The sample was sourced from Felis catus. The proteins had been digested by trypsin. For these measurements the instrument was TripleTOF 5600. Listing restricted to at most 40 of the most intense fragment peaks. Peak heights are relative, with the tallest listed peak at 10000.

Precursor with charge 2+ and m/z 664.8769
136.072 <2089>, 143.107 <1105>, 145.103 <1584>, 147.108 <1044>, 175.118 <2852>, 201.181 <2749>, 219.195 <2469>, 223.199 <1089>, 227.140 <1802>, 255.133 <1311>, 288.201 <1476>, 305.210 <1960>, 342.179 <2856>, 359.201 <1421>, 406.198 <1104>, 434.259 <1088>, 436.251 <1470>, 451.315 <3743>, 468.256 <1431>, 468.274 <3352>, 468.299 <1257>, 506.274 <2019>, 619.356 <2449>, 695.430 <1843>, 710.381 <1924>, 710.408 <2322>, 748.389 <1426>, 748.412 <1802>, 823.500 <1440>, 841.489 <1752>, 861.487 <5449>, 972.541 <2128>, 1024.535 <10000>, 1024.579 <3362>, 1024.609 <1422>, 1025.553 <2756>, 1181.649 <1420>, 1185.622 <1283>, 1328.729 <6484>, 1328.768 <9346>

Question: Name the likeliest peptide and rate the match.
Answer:
- [+304.2054]-YIEIFPSR: 0.99

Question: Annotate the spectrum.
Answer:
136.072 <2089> unknown, 143.107 <1105> unknown, 145.103 <1584> unknown, 147.108 <1044> unknown, 175.118 <2852> y_1, 201.181 <2749> unknown, 219.195 <2469> unknown, 223.199 <1089> unknown, 227.140 <1802> unknown, 255.133 <1311> unknown, 288.201 <1476> unknown, 305.210 <1960> unknown, 342.179 <2856> y_3-NH3, 359.201 <1421> y_3, 406.198 <1104> unknown, 434.259 <1088> unknown, 436.251 <1470> unknown, 451.315 <3743> unknown, 468.256 <1431> unknown, 468.274 <3352> b_1, 468.299 <1257> unknown, 506.274 <2019> y_4, 619.356 <2449> y_5, 695.430 <1843> unknown, 710.381 <1924> unknown, 710.408 <2322> b_3, 748.389 <1426> y_6, 748.412 <1802> unknown, 823.500 <1440> b_4, 841.489 <1752> unknown, 861.487 <5449> y_7, 972.541 <2128> unknown, 1024.535 <10000> unknown, 1024.579 <3362> unknown, 1024.609 <1422> unknown, 1025.553 <2756> unknown, 1181.649 <1420> unknown, 1185.622 <1283> unknown, 1328.729 <6484> unknown, 1328.768 <9346> unknown

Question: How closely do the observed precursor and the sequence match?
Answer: Error -3.8 ppm vs. calculated m/z 664.8794.

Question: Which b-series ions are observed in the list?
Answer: b1, b3 and b4.

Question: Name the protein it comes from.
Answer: G-rich RNA sequence binding factor 1 (GRSF1, A0ABI7X7B1), residues 445 to 452.